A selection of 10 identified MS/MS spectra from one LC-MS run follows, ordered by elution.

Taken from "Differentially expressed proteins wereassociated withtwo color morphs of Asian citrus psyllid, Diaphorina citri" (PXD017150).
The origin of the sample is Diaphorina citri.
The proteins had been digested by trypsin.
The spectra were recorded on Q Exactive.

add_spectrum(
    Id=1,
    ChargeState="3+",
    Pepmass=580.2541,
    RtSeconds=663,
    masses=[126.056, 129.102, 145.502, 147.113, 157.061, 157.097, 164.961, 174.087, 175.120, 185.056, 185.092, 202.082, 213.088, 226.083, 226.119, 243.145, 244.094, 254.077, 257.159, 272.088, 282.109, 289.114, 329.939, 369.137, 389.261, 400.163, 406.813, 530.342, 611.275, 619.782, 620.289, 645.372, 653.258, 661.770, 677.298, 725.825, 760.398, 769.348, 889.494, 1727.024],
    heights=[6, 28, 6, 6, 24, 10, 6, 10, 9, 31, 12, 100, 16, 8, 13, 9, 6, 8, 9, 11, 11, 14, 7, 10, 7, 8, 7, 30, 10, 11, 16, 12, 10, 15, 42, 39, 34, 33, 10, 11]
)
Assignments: 129.102 -> y_1-H2O, 147.113 -> y_1, 157.097 -> internal-SP-CO, 174.087 -> a_2, 185.056 -> b_2-NH3, 185.092 -> internal-SP, 202.082 -> b_2, 213.088 -> internal-PD, 243.145 -> internal-NK, 244.094 -> internal-DQ, 257.159 -> y_4-NH3^2+, 272.088 -> b_3-NH3, 289.114 -> b_3, 369.137 -> b_4-NH3, 530.342 -> y_4, 611.275 -> y_10-NH3^2+, 619.782 -> y_10^2+, 620.289 -> y_10^2+ 13C, 645.372 -> y_5, 677.298 -> y_11^2+, 725.825 -> y_12^2+, 760.398 -> y_6, 769.348 -> y_13^2+
Sequence: SNSPDSC(mmts)NKDDQVRK
Match probability: 0.99
Formula: C66H111N23O28S2
Error: -0.3 ppm
Precursor neutral mass: 1737.740 Da
Residues whose order the peaks leave open: S1-N2, S6-K9, Q12-R14

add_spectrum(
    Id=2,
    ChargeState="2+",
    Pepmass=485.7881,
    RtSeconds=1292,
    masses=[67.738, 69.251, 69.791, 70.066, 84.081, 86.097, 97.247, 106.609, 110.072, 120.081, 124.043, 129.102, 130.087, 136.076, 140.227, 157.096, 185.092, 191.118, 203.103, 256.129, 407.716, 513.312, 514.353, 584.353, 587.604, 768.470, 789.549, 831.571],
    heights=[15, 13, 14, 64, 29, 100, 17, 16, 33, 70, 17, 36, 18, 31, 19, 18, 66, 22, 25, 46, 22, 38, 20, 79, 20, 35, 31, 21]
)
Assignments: 70.066 -> Imm-P, 86.097 -> Imm-L/I, 185.092 -> b_2-H2O, 203.103 -> b_2, 256.129 -> b_3-H2O, 513.312 -> y_5, 584.353 -> y_6, 768.470 -> y_8
Sequence: TTAIAGAPIR
Match probability: 0.90
Formula: C42H75N13O13
Error: +0.9 ppm
Precursor neutral mass: 969.562 Da
Residues whose order the peaks leave open: A3-I4, G6-R10

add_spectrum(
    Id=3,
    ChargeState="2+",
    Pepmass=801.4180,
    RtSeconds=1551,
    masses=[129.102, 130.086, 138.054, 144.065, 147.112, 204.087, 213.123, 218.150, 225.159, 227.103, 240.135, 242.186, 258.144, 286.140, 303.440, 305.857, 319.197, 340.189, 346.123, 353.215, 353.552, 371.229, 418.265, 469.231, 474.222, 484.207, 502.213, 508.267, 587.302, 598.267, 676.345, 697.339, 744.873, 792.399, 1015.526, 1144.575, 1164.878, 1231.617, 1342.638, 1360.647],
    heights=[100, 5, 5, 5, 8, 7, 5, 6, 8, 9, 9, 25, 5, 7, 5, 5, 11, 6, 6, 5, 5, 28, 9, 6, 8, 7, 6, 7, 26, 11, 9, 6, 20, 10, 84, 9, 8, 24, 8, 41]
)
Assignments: 129.102 -> y_1-H2O, 130.086 -> y_1-NH3, 147.112 -> y_1, 218.150 -> y_2, 225.159 -> b_2-NH3, 227.103 -> internal-EP, 240.135 -> internal-KE-H2O, 242.186 -> b_2, 258.144 -> internal-KE, 319.197 -> y_3, 340.189 -> internal-PEI, 346.123 -> internal-ESE, 353.215 -> b_3-H2O, 371.229 -> b_3, 418.265 -> y_4, 469.231 -> internal-EPEI, 474.222 -> internal-KESE, 508.267 -> y_9^2+, 587.302 -> b_5, 598.267 -> internal-PEIEE, 676.345 -> y_6, 697.339 -> internal-PEIEEV, 744.873 -> y_13^2+, 1015.526 -> y_9, 1144.575 -> y_10, 1342.638 -> y_12-H2O, 1360.647 -> y_12
Sequence: LKESEPEIEEVTAK
Match probability: 0.99
Formula: C69H116N16O27
Error: +1.2 ppm
Precursor neutral mass: 1600.821 Da
Residues whose order the peaks leave open: P6-I8

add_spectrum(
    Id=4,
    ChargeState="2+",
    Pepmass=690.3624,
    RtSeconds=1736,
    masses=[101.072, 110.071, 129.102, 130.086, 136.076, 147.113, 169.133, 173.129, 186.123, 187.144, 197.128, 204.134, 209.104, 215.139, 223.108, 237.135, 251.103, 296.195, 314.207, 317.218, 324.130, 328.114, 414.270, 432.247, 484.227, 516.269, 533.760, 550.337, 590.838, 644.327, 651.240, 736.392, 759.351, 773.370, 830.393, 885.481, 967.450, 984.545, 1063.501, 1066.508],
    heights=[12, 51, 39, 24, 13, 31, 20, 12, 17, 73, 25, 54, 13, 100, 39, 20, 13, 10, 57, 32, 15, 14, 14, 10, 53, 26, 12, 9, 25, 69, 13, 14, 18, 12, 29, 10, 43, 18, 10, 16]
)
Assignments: 110.071 -> Imm-H, 129.102 -> y_1-H2O, 130.086 -> y_1-NH3, 147.113 -> y_1, 186.123 -> y_2-H2O, 187.144 -> a_2, 197.128 -> b_2-H2O, 204.134 -> y_2, 209.104 -> internal-HA, 215.139 -> b_2, 237.135 -> internal-VH, 296.195 -> b_3-H2O, 314.207 -> b_3, 317.218 -> y_3, 324.130 -> internal-HAD, 328.114 -> internal-DPD, 432.247 -> y_4, 484.227 -> y_9^2+, 533.760 -> y_10^2+, 550.337 -> b_5, 644.327 -> y_6, 736.392 -> b_7, 759.351 -> y_7, 830.393 -> y_8, 967.450 -> y_9, 1063.501 -> b_10, 1066.508 -> y_10
Sequence: TLVVHADPDDLGK
Match probability: 0.99
Formula: C60H98N16O21
Error: +0.7 ppm
Precursor neutral mass: 1378.710 Da
Residues whose order the peaks leave open: T1-L2, P8-D9

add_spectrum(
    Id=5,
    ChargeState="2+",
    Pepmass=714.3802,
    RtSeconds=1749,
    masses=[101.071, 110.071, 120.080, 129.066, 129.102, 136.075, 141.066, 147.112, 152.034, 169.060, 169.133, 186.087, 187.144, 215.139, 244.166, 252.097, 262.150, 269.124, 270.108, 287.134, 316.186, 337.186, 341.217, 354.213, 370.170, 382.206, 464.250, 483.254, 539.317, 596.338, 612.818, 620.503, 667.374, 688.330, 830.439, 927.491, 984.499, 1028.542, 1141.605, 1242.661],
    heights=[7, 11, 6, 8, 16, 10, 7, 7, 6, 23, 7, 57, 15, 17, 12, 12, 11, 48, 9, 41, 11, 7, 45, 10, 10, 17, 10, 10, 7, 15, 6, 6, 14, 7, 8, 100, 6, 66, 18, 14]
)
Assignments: 101.071 -> Imm-Q, 129.066 -> internal-AG, 129.102 -> y_1-H2O, 136.075 -> Imm-Y, 147.112 -> y_1, 169.060 -> b_2-NH3, 186.087 -> b_2, 187.144 -> internal-TI-CO, 215.139 -> internal-TI, 244.166 -> y_2, 269.124 -> b_3-H2O, 270.108 -> b_3-NH3, 287.134 -> b_3, 316.186 -> internal-TIT, 341.217 -> y_3, 382.206 -> b_4-H2O, 464.250 -> y_9^2+, 483.254 -> b_5-H2O, 539.317 -> y_5, 596.338 -> y_6, 667.374 -> y_7, 830.439 -> y_8, 927.491 -> y_9, 1028.542 -> y_10, 1242.661 -> y_12
Sequence: GQTITPYAGPTPPK
Match probability: 0.99
Formula: C65H102N16O20
Error: +0.2 ppm
Precursor neutral mass: 1426.746 Da
Residues whose order the peaks leave open: G1-Q2, P10-T11

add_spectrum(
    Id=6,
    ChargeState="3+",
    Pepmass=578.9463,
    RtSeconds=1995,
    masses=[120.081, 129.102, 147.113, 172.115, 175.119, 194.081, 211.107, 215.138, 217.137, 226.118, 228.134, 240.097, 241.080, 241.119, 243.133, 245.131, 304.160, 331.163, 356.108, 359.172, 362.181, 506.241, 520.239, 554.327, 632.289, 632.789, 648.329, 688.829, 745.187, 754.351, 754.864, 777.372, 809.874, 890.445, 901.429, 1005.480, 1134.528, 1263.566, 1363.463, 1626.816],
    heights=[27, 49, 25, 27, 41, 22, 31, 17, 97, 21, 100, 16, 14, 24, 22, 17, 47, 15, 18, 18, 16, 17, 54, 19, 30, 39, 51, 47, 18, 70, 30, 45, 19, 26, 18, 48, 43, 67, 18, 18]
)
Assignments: 175.119 -> y_1, 211.107 -> b_2-NH3, 215.138 -> internal-IE-CO, 217.137 -> internal-MI-CO, 228.134 -> b_2, 243.133 -> internal-IE, 245.131 -> internal-MI, 304.160 -> y_2, 359.172 -> b_3, 520.239 -> y_4, 632.289 -> y_10^2+, 632.789 -> y_10^2+ 13C, 648.329 -> y_5, 688.829 -> y_11^2+, 754.351 -> y_12^2+, 777.372 -> y_6, 809.874 -> y_13-NH3^2+, 890.445 -> y_7, 1005.480 -> y_8, 1134.528 -> y_9, 1263.566 -> y_10
Sequence: VQMIEEDLEKSEER
Match probability: 0.99
Formula: C71H119N19O29S
Error: +1.7 ppm
Precursor neutral mass: 1733.817 Da
Residues whose order the peaks leave open: V1-Q2, S11-E12

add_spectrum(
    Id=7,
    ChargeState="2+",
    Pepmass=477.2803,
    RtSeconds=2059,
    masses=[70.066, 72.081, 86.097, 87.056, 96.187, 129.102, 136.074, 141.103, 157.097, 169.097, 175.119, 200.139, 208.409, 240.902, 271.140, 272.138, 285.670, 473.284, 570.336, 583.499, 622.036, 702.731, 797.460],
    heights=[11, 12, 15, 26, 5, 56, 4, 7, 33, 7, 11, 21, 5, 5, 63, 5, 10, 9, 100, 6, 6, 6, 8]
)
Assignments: 70.066 -> Imm-P, 72.081 -> Imm-V, 86.097 -> Imm-L/I, 87.056 -> Imm-N, 129.102 -> a_2, 141.103 -> internal-PA-CO, 157.097 -> b_2, 169.097 -> internal-PA, 175.119 -> y_1, 271.140 -> b_3, 272.138 -> y_2-NH3, 285.670 -> y_5^2+, 473.284 -> y_4, 570.336 -> y_5, 797.460 -> y_7
Sequence: GVNIPALNR
Match probability: 0.99
Formula: C41H72N14O12
Error: +0.7 ppm
Precursor neutral mass: 952.546 Da
Residues whose order the peaks leave open: G1-V2, A6-N8

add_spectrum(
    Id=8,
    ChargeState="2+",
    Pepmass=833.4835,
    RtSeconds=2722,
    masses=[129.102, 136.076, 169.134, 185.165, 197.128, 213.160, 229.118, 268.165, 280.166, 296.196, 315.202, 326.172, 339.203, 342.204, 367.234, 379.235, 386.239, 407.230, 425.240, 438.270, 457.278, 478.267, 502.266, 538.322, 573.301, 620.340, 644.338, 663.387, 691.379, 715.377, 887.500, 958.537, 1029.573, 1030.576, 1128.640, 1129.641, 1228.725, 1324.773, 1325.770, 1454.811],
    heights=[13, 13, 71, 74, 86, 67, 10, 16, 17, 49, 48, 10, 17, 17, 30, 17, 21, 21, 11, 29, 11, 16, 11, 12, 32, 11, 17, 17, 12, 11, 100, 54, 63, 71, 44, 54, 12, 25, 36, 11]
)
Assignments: 129.102 -> y_1-H2O, 136.076 -> Imm-Y, 169.134 -> internal-PV-CO, 185.165 -> a_2, 197.128 -> internal-PV, 213.160 -> b_2, 229.118 -> internal-VE, 268.165 -> internal-APV, 296.196 -> internal-PVV, 315.202 -> y_3, 326.172 -> internal-VEP, 339.203 -> internal-VAAP, 342.204 -> b_3, 367.234 -> internal-PVVA, 386.239 -> y_4, 425.240 -> internal-VEPV, 438.270 -> internal-PVVAA, 457.278 -> y_5, 502.266 -> internal-PVAYA, 538.322 -> b_5, 573.301 -> internal-PVAYAA, 620.340 -> y_6, 691.379 -> y_7, 887.500 -> y_9, 958.537 -> y_10, 1029.573 -> y_11, 1030.576 -> y_11 13C, 1128.640 -> y_12, 1129.641 -> y_12 13C, 1324.773 -> y_14, 1325.770 -> y_14 13C
Sequence: IVEPVVAAPVAYAAPAK
Match probability: 0.99
Formula: C79H128N18O21
Error: +1.4 ppm
Precursor neutral mass: 1664.952 Da
Residues whose order the peaks leave open: I1-V2, P4-V5, P9-V10, P15-K17

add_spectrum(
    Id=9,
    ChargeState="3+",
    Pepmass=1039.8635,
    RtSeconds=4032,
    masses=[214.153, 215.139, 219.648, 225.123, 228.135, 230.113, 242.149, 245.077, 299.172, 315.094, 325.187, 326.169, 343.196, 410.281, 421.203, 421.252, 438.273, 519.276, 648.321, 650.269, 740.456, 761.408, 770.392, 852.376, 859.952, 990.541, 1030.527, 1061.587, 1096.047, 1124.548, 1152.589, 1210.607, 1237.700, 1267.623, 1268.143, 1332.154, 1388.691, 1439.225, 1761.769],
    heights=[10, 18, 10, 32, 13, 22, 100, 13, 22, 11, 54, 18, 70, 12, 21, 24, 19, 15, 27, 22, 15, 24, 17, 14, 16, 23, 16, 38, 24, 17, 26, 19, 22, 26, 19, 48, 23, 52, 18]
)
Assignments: 214.153 -> a_2, 215.139 -> internal-TI, 225.123 -> b_2-NH3, 230.113 -> internal-QT, 242.149 -> b_2, 325.187 -> b_3-H2O, 326.169 -> b_3-NH3, 343.196 -> b_3, 438.273 -> b_4-H2O, 519.276 -> y_4, 648.321 -> y_5, 761.408 -> y_6, 859.952 -> y_15^2+, 990.541 -> y_8, 1061.587 -> y_9, 1096.047 -> y_19^2+, 1152.589 -> y_20^2+
Sequence: IQTIENDLDQTQEQLTSVATKLEEKDK
Match probability: 0.90
Formula: C131H221N35O52
Error: -1.2 ppm
Precursor neutral mass: 3116.569 Da
Residues whose order the peaks leave open: I1-Q2, I4-D7, D9-Q12, E13-V18, T20-K21, E24-K27

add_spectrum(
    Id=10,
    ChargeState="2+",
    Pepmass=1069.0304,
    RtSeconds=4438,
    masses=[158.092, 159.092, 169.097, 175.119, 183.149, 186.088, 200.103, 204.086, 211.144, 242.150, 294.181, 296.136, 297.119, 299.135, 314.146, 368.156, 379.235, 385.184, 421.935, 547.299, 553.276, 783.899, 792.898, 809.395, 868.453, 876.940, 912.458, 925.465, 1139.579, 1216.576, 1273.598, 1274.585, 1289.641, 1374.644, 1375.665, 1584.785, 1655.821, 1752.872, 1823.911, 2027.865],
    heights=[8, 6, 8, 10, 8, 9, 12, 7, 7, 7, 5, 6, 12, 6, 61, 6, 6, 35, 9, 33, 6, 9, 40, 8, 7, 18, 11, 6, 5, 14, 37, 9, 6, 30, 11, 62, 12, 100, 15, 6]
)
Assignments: 158.092 -> a_2, 159.092 -> Imm-W, 169.097 -> internal-AP, 175.119 -> y_1, 183.149 -> internal-PL-CO, 186.088 -> b_2, 200.103 -> internal-AQ, 211.144 -> internal-PL, 296.136 -> b_3-H2O, 297.119 -> b_3-NH3, 314.146 -> b_3, 368.156 -> b_4-NH3, 379.235 -> internal-PAPL, 385.184 -> b_4, 547.299 -> y_4, 553.276 -> b_6, 783.899 -> y_13-H2O^2+, 792.898 -> y_13^2+, 809.395 -> y_6, 876.940 -> y_15^2+, 912.458 -> y_16^2+, 1216.576 -> y_9, 1273.598 -> y_10, 1374.644 -> y_11, 1584.785 -> y_13, 1655.821 -> y_14, 1752.872 -> y_15, 1823.911 -> y_16
Sequence: NAQAPAPLTGPYFFDWSVR
Match probability: 0.99
Formula: C101H141N25O27
Error: +1.6 ppm
Precursor neutral mass: 2136.046 Da
Residues whose order the peaks leave open: N1-A2, P7-L8, P11-F13, F14-D15, W16-V18